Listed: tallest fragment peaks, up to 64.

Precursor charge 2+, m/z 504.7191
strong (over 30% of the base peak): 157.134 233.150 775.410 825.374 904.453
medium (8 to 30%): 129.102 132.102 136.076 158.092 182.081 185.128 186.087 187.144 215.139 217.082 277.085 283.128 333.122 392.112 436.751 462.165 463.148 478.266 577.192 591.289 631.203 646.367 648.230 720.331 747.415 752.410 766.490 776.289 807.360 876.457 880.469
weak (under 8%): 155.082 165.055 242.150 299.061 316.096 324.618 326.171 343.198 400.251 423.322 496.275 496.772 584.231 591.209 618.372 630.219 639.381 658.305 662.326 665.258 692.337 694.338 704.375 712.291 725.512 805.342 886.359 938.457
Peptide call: NAM(+15.99)EDAQTL
Conf.: confident
PTMs: oxidation on M3; Molecular formula: C39H65N11O18S; Monoisotopic mass: 1007.4230 Da; Error: +0.7 ppm; Matched intensity: 29%; Backbone bonds with an ion: 7 of 8; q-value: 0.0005; Source protein: Annexin A4 (ANXA4, P09525); Location: 15-23; Protein's organism: Homo sapiens; Stretches of unproven order: N1-A2
Fragment assignments:
132.10 → y1
158.09 → a2
186.09 → b2
215.14 → y2-H2O
233.15 → y2
316.10 → b3-NH3
333.12 → b3
343.20 → y3-H2O
392.11 → internal-M(+15.99)ED
462.17 → b4
463.15 → internal-AM(+15.99)ED
577.19 → b5
584.23 → b6-CH4SO
630.22 → b6-H2O
631.20 → b6-NH3
648.23 → b6
658.31 → y6-H2O
712.29 → b7-CH4SO
776.29 → b7
805.34 → y7-H2O

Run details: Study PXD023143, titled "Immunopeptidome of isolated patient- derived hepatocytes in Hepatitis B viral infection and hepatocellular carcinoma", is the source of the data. The sample was obtained from Homo sapiens. The study maps HLA class I peptides presented by primary hepatocytes isolated from liver tissue of patients with HBV infection and/or hepatocellular carcinoma, to find HBV-derived and tumour-associated antigen peptides for immunotherapy. Hepatocytes from tumour-free and tumour tissues were isolated without perfusion, HLA-I complexes were immunoprecipitated, and the eluted peptides were identified by LC-MS/MS. Experimental condition: extract: HLA-I bound peptides (immunoprecipitation). A protease was not used on the sample before the peptides were measured. Acquired on Orbitrap Fusion Lumos with HCD.